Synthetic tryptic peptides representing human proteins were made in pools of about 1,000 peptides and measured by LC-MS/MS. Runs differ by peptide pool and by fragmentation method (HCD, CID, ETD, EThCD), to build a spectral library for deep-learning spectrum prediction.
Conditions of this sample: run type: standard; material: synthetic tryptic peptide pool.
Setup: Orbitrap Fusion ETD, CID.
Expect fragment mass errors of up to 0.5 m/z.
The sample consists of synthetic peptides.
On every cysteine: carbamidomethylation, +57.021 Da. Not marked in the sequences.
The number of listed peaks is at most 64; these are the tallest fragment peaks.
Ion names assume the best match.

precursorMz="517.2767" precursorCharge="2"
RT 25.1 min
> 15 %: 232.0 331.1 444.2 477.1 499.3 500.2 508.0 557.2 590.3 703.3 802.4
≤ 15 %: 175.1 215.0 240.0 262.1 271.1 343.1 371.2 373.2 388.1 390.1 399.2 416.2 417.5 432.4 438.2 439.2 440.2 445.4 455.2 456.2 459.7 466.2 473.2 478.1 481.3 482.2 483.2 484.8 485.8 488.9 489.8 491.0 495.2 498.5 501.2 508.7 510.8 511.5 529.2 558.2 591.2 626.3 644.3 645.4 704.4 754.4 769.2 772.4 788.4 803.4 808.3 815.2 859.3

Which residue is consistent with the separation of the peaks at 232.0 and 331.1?
The step is 99.1; valine (V) has residue mass 99.1 and matches it.

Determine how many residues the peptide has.
It has 9 residues.

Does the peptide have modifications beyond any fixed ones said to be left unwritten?
Negative.

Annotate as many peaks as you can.
175.1 → y1
232.0 → b2
262.1 → y2
331.1 → b3
390.1 → y3
416.2 → a4
444.2 → b4
477.1 → y4
478.1 → y4 isotope
508.0 → p-H2O^2+
529.2 → a5
557.2 → b5
558.2 → b5 isotope
590.3 → y5
591.2 → y5 isotope
626.3 → b6-H2O
644.3 → b6
645.4 → b6 isotope
703.3 → y6
704.4 → y6 isotope
754.4 → b7-H2O
772.4 → b7
802.4 → y7
803.4 → y7 isotope
859.3 → b8

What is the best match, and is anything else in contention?
ACVLLSQSR, 0.99